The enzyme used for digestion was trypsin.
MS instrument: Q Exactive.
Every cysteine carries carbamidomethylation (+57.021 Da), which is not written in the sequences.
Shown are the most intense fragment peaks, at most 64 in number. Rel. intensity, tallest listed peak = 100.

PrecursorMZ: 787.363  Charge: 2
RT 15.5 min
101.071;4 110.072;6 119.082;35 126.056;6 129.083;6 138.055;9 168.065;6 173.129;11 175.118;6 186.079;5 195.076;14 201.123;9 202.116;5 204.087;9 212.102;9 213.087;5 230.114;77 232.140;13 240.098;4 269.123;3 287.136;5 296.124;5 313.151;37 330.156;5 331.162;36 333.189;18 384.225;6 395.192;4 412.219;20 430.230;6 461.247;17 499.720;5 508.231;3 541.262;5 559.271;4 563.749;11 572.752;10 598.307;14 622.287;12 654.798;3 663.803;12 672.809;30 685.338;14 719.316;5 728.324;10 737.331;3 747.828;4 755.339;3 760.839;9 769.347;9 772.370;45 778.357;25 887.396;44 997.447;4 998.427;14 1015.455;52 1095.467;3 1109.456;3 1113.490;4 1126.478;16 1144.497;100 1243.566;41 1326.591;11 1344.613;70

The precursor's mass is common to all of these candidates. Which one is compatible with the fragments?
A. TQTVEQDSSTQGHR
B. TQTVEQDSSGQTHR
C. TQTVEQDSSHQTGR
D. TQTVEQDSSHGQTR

TQTVEQDSSHQTGR, candidate C.

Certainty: 0.99
Annotated peaks: 1144.50 y10, 230.11 b2, 1344.61 y12, 1015.46 y9, 772.37 y7, 887.40 y8, 1243.57 y11, 313.15 b3-H2O, 331.16 b3, 672.81 y12 2+, 778.36 parent-H2O 2+, 412.22 b4-H2O, 333.19 y3, 461.25 y4, 1126.48 y10-H2O, 598.31 y5, 685.34 y6, 998.43 y9-NH3, 232.14 y2, 663.80 y12-H2O 2+, 622.29 y11 2+, 173.13 int(TV-CO), 1326.59 y12-H2O, 563.75 y10-H2O 2+, 728.32 y13-NH3 2+, 572.75 y10 2+, 212.10 b2-H2O, 201.12 int(TV), 110.07 H immonium, 430.23 b4, 175.12 y1, 213.09 b2-NH3, 499.72 y9-NH3 2+, 541.26 b5-H2O, 287.14 int(QTG), 202.12 a2, 101.07 Q immonium, 997.45 y9-H2O, 559.27 b5, 1113.49 b10, 1095.47 b10-H2O, 269.12 int(QTG-H2O), 755.34 y7-NH3, 508.23 y9 2+